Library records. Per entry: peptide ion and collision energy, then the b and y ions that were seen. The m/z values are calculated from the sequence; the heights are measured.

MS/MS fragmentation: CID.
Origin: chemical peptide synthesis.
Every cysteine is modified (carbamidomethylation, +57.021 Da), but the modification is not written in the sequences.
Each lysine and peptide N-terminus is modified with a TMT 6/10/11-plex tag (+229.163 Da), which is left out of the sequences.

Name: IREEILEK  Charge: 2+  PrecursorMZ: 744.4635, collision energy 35
343.254 <110> "b_1"
376.276 <1000> "y_1"
492.308 <10> "b_6++"
499.355 <220> "b_2"
505.318 <260> "y_2"
556.829 <130> "b_7++"
573.340 <130> "y_7++"
618.402 <340> "y_3"
628.398 <270> "b_3"
731.486 <600> "y_4"
757.441 <350> "b_4"
860.529 <220> "y_5"
870.525 <140> "b_5"
983.609 <200> "b_6"
989.572 <310> "y_6"
1112.651 <760> "b_7"
1145.673 <40> "y_7"

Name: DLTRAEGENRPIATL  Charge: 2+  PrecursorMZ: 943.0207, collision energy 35
345.197 <40> "b_1"
458.281 <20> "b_2"
514.324 <40> "y_5"
559.329 <20> "b_3"
585.809 <40> "y_11++"
608.312 <10> "b_9++"
663.860 <30> "y_12++"
670.425 <30> "y_6"
686.363 <100> "b_10++"
714.384 <110> "y_13++"
715.430 <40> "b_4"
734.889 <10> "b_11++"
770.926 <1000> "y_14++"
784.468 <300> "y_7"
786.467 <30> "b_5"
791.431 <20> "b_12++"
826.950 <50> "b_13++"
877.473 <180> "b_14++"
913.510 <110> "y_8"
915.510 <190> "b_6"
970.532 <220> "y_9"
972.531 <30> "b_7"
1099.574 <30> "y_10"
1101.574 <200> "b_8"
1170.611 <80> "y_11"
1215.617 <20> "b_9"
1371.718 <10> "b_10"
1540.844 <10> "y_14"

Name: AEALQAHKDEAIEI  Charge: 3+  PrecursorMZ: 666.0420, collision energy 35
430.250 <200> "b_2"
475.766 <400> "b_7++"
501.287 <400> "b_3"
592.330 <300> "y_8++"
614.371 <400> "b_4"
654.395 <600> "b_8++"
711.909 <500> "b_9++"
742.430 <500> "b_5"
776.430 <400> "b_10++"
811.949 <1000> "b_11++"
813.467 <700> "b_6"
868.491 <800> "b_12++"
933.012 <200> "b_13++"
1046.593 <200> "y_7"
1183.652 <100> "y_8"

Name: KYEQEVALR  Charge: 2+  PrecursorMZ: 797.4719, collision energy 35
288.203 <20> "y_2"
359.240 <50> "y_3"
458.309 <460> "y_4"
504.261 <60> "y_8++"
568.821 <490> "b_5++"
587.428 <350> "b_1"
618.355 <500> "b_6++"
653.874 <1000> "b_7++"
710.416 <510> "b_8++"
715.410 <420> "y_6"
750.491 <110> "b_2"
844.452 <100> "y_7"
879.534 <360> "b_3"
1007.593 <470> "b_4"
1136.635 <520> "b_5"
1235.704 <140> "b_6"
1306.741 <220> "b_7"
1419.825 <470> "b_8"

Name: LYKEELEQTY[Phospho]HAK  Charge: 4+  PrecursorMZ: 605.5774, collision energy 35
188.642 <10> "y_1++"
276.472 <30> "y_4+++"
292.690 <350> "y_3++"
343.254 <60> "b_1"
352.841 <40> "y_6+++"
376.276 <580> "y_1"
414.204 <130> "y_4++"
432.291 <90> "b_3++"
433.550 <30> "y_8+++"
447.313 <1000> "y_2"
464.728 <190> "y_5++"
476.564 <20> "y_9+++"
496.813 <130> "b_4++"
506.318 <60> "b_2"
528.758 <40> "y_6++"
561.334 <420> "b_5++"
584.372 <720> "y_3"
593.279 <90> "y_7++"
617.876 <370> "b_6++"
638.664 <40> "y_11+++"
649.821 <310> "y_8++"
658.332 <210> "b_11+++"
682.397 <910> "b_7++"
693.018 <130> "y_12+++"
714.342 <30> "y_9++"
746.427 <720> "b_8++"
778.863 <130> "y_10++"
796.950 <460> "b_9++"
827.401 <90> "y_4"
863.576 <10> "b_3"
918.465 <390> "b_10++"
928.449 <50> "y_5"
986.995 <10> "b_11++"
992.618 <10> "b_4"
1022.513 <10> "b_12++"
1039.024 <10> "y_12++"
1121.661 <10> "b_5"
1234.745 <10> "b_6"
1363.787 <20> "b_7"

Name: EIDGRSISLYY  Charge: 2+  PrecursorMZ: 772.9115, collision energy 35
345.145 <60> "y_2"
359.213 <110> "b_1"
400.727 <40> "b_5++"
444.243 <50> "b_6++"
451.243 <20> "y_7++"
458.229 <20> "y_3"
472.297 <70> "b_2"
500.785 <40> "b_7++"
544.301 <110> "b_8++"
545.261 <30> "y_4"
587.324 <970> "b_3"
593.809 <20> "y_10++"
600.843 <180> "b_9++"
644.345 <20> "b_4"
658.345 <10> "y_5"
682.375 <1000> "b_10++"
745.377 <140> "y_6"
800.446 <20> "b_5"
901.478 <10> "y_7"
958.499 <860> "y_8"
1000.562 <30> "b_7"
1073.526 <70> "y_9"
1087.594 <20> "b_8"
1186.610 <80> "y_10"
1200.679 <50> "b_9"